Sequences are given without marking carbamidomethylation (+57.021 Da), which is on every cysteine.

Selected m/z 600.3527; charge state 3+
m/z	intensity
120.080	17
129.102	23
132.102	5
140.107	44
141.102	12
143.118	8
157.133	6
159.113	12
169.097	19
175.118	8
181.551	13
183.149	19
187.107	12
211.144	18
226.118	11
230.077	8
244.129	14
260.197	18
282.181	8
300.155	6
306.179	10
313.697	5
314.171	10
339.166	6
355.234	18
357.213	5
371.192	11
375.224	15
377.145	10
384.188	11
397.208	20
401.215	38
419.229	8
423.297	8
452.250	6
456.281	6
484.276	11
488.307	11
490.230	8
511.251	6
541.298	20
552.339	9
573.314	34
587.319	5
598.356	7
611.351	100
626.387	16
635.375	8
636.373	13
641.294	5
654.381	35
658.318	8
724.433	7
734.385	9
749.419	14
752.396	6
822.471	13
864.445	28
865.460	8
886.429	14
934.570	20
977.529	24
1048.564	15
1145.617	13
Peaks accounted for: y1 = 175.118, y3 = 401.215, y5 = 611.351, y5^2 = 306.179, y6 = 724.433, y8 = 934.570, b2 = 187.107, b6 = 752.396, y3-NH3 = 384.188, b2-H2O = 169.097, b5-H2O = 587.319, b6-H2O = 734.385, a2 = 159.113, int FSK(prop) = 419.229, F immonium = 120.080
Rank 1: SVFSK(prop)FIPLIPIPER 90%
PTMs: propionylation on K5
Mass error: -1.7 ppm
Share of listed intensity explained: 30%
Bonds covered: 7 of 14
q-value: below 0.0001
Protein: Contactin-1 (CNTN1, Q12860)
Residues: 221-235
Taxon: Homo sapiens
Order taken from the database: S1-V2, F3-F6, P8-L9, P11-I12, P13-E14

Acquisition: Organisms in this study: Escherichia coli and Homo sapiens. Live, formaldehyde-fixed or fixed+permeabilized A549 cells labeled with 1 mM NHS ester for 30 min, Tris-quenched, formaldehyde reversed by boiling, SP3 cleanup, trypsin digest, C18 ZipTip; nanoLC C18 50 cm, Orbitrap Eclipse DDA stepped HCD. Sample details: strain: A549; material: cells; treatment: no fixation; dose: 1 mM labeling reagent; time: 30 min labeling; medium: Ham's F-12K with 10% FBS. Proteolysis: trypsin. These are HCD spectra acquired on Orbitrap Eclipse.